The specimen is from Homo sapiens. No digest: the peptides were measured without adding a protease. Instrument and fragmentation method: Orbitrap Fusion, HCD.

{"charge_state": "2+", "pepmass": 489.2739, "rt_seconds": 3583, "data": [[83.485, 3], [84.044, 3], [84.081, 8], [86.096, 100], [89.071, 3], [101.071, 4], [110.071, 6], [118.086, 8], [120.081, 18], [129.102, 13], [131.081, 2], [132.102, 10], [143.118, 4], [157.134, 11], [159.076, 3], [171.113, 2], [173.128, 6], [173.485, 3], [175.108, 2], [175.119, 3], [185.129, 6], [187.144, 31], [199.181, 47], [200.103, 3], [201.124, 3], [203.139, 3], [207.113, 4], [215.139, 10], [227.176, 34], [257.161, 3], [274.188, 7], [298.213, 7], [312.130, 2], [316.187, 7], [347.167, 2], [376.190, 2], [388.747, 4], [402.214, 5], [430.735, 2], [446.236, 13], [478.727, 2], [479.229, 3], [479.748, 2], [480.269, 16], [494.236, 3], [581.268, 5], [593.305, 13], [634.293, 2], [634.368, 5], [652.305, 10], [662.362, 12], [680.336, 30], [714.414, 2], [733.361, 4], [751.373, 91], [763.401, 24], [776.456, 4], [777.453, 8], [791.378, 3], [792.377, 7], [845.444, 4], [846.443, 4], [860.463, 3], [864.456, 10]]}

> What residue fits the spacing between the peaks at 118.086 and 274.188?
The gap equals 156.102 and corresponds to arginine (R), which has a residue mass of 156.101.

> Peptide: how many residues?
Number of residues: 9.

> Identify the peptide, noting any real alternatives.
LLASFGDRV
P(correct): 0.99

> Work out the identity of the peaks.
imm(L/I) at 86.10, y1 at 118.09, imm(F) at 120.08, int AS-CO at 131.08, int LA-CO at 157.13, int AS at 159.08, int LA at 185.13, a2 at 199.18, b2 at 227.18, y2-NH3 at 257.16, y2 at 274.19, b3 at 298.21, y7++ at 376.19, b8++ at 430.74, y4 at 446.24, p-H2O++ at 480.27, y5 at 593.31, y6 at 680.34, y7-H2O at 733.36, y7 at 751.37, y8-H2O at 846.44, b8 at 860.46, y8 at 864.46

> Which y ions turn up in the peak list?
y1, y2, y4, y5, y6, y7 and y8.

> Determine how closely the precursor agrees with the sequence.
The mass error is -1.0 ppm, as the calculated m/z is 489.2744.